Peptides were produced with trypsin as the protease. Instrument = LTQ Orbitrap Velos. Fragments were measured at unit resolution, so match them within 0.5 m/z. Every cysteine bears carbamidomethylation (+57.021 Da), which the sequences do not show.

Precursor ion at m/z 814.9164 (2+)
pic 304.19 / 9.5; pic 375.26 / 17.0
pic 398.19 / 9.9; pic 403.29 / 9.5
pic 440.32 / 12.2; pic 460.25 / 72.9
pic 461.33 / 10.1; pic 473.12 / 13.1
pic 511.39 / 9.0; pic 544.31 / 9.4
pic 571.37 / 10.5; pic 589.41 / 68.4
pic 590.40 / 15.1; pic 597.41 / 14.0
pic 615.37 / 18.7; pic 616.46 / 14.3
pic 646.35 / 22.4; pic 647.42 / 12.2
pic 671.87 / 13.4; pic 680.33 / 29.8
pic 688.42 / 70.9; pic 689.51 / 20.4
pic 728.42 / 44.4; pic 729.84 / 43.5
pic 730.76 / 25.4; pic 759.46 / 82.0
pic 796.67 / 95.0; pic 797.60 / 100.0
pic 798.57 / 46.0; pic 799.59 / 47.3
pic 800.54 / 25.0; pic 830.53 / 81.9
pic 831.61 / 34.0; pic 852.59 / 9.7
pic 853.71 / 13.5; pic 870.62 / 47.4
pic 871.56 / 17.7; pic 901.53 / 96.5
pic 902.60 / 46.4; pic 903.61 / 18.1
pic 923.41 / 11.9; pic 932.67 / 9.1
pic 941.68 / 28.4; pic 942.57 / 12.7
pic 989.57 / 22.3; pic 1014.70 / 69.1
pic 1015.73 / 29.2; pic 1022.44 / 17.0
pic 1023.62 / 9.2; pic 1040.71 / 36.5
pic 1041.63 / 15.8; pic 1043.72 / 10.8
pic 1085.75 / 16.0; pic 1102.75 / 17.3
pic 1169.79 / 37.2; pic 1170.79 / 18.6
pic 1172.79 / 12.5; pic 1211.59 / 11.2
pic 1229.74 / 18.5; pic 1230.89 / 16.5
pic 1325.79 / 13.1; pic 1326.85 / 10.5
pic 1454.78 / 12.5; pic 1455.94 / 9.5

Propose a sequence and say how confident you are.
AAEQGSAIAAAVEGVER - 99%

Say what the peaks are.
* 304.19 = y2
* 403.29 = y3
* 460.25 = y4
* 589.41 = y5
* 688.42 = y6
* 759.46 = y7
* 830.53 = y8
* 901.53 = y9
* 1014.70 = y10
* 1085.75 = y11
* 1172.79 = y12
* 1229.74 = y13
* 544.31 = b6
* 615.37 = b7
* 728.42 = b8
* 799.59 = b9
* 870.62 = b10
* 941.68 = b11
* 1040.71 = b12
* 1169.79 = b13
* 1325.79 = b15
* 1454.78 = b16
* 571.37 = y5-H2O
* 440.32 = b5-NH3
* 597.41 = b7-H2O
* 852.59 = b10-H2O
* 461.33 = y4 M+1
* 590.40 = y5 M+1
* 689.51 = y6 M+1
* 800.54 = b9 M+1
* 831.61 = y8 M+1
* 871.56 = b10 M+1
* 902.60 = y9 M+1
* 942.57 = b11 M+1
* 1015.73 = y10 M+1
* 1041.63 = b12 M+1
* 1170.79 = b13 M+1
* 1230.89 = y13 M+1
* 1326.85 = b15 M+1
* 1455.94 = b16 M+1

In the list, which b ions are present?
b6, b7, b8, b9, b10, b11, b12, b13, b15 and b16.

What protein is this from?
CBS domain-containing protein (POPTR_005G070500, B9H4P2, Populus trichocarpa), residues 196 to 212; the same sequence is also encoded elsewhere (other genes: 4).